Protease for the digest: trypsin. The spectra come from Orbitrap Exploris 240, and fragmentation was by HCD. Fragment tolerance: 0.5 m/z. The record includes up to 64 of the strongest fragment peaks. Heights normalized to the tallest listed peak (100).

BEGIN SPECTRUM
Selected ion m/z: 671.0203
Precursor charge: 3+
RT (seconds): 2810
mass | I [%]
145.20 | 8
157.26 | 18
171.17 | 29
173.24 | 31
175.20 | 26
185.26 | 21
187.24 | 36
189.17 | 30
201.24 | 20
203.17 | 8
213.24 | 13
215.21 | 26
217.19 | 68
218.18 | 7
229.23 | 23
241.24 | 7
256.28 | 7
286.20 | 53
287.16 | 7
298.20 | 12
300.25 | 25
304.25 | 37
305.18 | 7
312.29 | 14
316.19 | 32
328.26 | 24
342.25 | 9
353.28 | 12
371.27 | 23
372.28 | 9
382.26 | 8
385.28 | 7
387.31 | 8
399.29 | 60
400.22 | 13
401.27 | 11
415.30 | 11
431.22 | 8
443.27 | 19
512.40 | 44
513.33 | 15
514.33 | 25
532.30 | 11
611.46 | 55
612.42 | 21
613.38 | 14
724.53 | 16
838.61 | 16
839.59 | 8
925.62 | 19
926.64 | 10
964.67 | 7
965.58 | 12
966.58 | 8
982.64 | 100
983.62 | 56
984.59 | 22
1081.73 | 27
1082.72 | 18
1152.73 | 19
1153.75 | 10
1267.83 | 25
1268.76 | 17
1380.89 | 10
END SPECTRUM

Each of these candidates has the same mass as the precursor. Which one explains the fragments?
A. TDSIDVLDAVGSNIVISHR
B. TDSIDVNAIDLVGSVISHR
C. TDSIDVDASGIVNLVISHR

It is A, TDSIDVLDAVGSNIVISHR.

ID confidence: 99%
Assignments:
* 175.20 = y1
* 189.17 = a2
* 217.19 = b2
* 286.20 = b3-H2O
* 304.25 = b3
* 312.29 = y2
* 382.26 = y3-NH3
* 385.28 = y11+++
* 399.29 = y3
* 400.22 = y3 13C
* 512.40 = y4
* 513.33 = y4 13C
* 514.33 = b5-H2O
* 532.30 = b5
* 611.46 = y5
* 612.42 = y5 13C
* 724.53 = y6
* 838.61 = y7
* 839.59 = y7 13C
* 925.62 = y8
* 926.64 = y8 13C
* 964.67 = y9-H2O
* 965.58 = y9-NH3
* 966.58 = y9-NH3 13C
* 982.64 = y9
* 983.62 = y9 13C
* 1081.73 = y10
* 1082.72 = y10 13C
* 1152.73 = y11
* 1153.75 = y11 13C
* 1267.83 = y12
* 1268.76 = y12 13C
* 1380.89 = y13